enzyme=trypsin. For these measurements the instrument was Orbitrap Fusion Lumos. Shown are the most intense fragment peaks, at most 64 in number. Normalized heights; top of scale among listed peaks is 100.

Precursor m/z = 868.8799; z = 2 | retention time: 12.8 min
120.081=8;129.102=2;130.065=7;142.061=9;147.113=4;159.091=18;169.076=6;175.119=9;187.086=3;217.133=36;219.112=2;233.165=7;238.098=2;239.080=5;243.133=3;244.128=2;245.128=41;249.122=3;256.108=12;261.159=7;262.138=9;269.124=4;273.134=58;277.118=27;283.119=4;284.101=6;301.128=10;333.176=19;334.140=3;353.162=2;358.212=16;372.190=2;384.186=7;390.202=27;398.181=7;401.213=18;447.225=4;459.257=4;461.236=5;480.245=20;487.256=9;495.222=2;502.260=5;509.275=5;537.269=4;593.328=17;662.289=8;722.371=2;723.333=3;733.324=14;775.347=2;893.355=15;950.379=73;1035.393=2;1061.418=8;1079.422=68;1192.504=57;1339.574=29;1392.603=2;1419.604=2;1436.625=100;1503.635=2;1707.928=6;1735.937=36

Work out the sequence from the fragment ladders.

Neutral mass 1735.745 Da (precursor m/z 868.8799, 2+).

y series, C-terminal end first, starting from the mass of water plus a proton (19.018):
y1 175.119: +156.101 = R
y3 401.213: +226.094 = a gap that fits E + P (order open)
y4 502.260: +101.047 = T
y5 662.289: +160.029 = C(+57.02)
y6 733.324: +71.035 = A
y7 893.355: +160.031 = C(+57.02)
y8 950.379: +57.024 = G
y9 1079.422: +129.043 = E
y10 1192.504: +113.082 = L/I
y11 1339.574: +147.070 = F
y12 1436.625: +97.051 = P
Going from the last y ion to the whole peptide (MH+): 300.13 = a gap that fits H + Y, or N + W (order open)

From a start of one proton (1.007), the b ions read from the N-terminal end:
b2 301.128: +300.121 = a gap that fits H + Y, or N + W (order open)
b3 398.181: +97.053 = P

Partial sequence: {300.121}PFLEGC[Carbamidomethyl]AC[Carbamidomethyl]T{226.094}R. L = Leu or Ile.

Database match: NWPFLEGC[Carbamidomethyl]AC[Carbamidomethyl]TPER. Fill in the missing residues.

The gap of 300.121 is NW, calculated 300.122.
The gap of 226.094 is PE, calculated 226.095.
The peptide's calculated mass is 1735.745 Da.

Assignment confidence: 0.99
Fragment annotation:
- 175.119: y(1)
- 401.213: y(3)
- 502.260: y(4)
- 662.289: y(5)
- 733.324: y(6)
- 893.355: y(7)
- 950.379: y(8)
- 1079.422: y(9)
- 1192.504: y(10)
- 1339.574: y(11)
- 1436.625: y(12)
- 301.128: b(2)
- 398.181: b(3)
- 384.186: y(3)-NH3
- 1061.418: y(9)-H2O
- 1419.604: y(12)-NH3
- 283.119: b(2)-H2O
- 284.101: b(2)-NH3
- 273.134: a(2)
- 217.133: PF-CO internal
- 233.165: FL-CO internal
- 243.133: LE internal
- 245.128: PF internal
- 261.159: FL internal
- 358.212: PFL internal
- 372.190: FLE-H2O internal
- 390.202: FLE internal
- 447.225: FLEG internal
- 487.256: PFLE internal
- 120.081: imm. F
- 159.091: imm. W